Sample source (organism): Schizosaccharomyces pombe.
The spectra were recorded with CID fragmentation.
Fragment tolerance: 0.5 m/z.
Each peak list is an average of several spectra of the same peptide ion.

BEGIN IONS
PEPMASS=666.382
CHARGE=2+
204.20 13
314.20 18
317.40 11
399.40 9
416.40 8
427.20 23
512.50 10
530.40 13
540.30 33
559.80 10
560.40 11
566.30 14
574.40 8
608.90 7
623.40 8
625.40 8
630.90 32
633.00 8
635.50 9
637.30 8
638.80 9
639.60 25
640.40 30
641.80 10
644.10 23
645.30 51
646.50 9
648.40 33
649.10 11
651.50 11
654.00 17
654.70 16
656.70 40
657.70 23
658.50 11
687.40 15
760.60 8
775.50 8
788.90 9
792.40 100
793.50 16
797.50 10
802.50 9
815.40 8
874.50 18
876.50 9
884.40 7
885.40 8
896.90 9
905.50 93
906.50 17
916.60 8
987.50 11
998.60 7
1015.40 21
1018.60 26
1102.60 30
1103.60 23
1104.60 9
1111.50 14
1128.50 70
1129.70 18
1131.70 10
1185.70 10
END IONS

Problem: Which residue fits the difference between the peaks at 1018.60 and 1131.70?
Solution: Here the gap is 113.10, a match for leucine or isoleucine (L/I) with its residue mass of 113.08.

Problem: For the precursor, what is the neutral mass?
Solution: Applying (m/z − 1.00728) × 2 yields 1330.749 Da.

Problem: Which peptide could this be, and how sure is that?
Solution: AELILFDNVLGK (0.99)

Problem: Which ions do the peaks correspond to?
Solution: 792.40 y(7), 905.50 y(8), 1128.50 b(10), 645.30 y(6), 540.30 b(5), 630.90 y(11)++, 1018.60 y(9), 427.20 b(4), 1015.40 b(9), 1129.70 b(10) isotope, 314.20 b(3), 906.50 y(8) isotope, 793.50 y(7) isotope, 687.40 b(6), 1111.50 b(10)-NH3, 566.30 y(10)++, 530.40 y(5), 204.20 y(2), 987.50 a(9), 1185.70 b(11), 1131.70 y(10), 802.50 b(7), 416.40 y(4), 775.50 y(7)-NH3, 916.60 b(8), 998.60 b(9)-NH3

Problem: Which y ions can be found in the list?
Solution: y2, y4, y5, y6, y7, y8, y9, y10 and y11.